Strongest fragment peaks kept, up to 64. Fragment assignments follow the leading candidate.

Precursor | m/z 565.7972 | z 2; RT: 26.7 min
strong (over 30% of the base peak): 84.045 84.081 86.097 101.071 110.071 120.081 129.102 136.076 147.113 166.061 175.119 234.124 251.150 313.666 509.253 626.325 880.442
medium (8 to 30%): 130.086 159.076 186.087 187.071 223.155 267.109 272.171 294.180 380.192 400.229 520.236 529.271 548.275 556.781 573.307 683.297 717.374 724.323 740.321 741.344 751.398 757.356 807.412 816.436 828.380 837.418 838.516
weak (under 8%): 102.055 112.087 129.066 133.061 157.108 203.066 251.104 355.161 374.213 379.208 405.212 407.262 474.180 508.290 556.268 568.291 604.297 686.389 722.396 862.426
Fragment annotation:
m/z 84.045: immonium E-H2O
m/z 84.081: immonium K-NH3
m/z 86.097: immonium L/I
m/z 101.071: immonium Q
m/z 102.055: immonium E
m/z 110.071: immonium H
m/z 120.081: immonium F
m/z 129.102: y1-H2O
m/z 130.086: y1-NH3
m/z 147.113: y1
m/z 223.155: a2
m/z 251.150: b2
m/z 267.109: internal HE
m/z 294.180: y2
m/z 380.192: b3
m/z 407.262: y3
m/z 474.180: internal ESQE
m/z 509.253: y8^2
m/z 724.323: b6
m/z 751.398: y6
m/z 862.426: y7-H2O
m/z 880.442: y7
Matches:
1. LHESQEIFK (99%)
Chemical formula: C51H79N13O16; From protein: Uncharacterized protein (103315534, A0A7M7QJW6); Location: 145-153; Species: Nasonia vitripennis; Measured neutral mass: 1129.580 Da

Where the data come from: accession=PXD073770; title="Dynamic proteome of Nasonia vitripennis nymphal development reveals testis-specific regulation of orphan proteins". The sample under study is from Nasonia vitripennis. Peptides were generated by digestion with trypsin. The spectra were recorded on Q Exactive HF.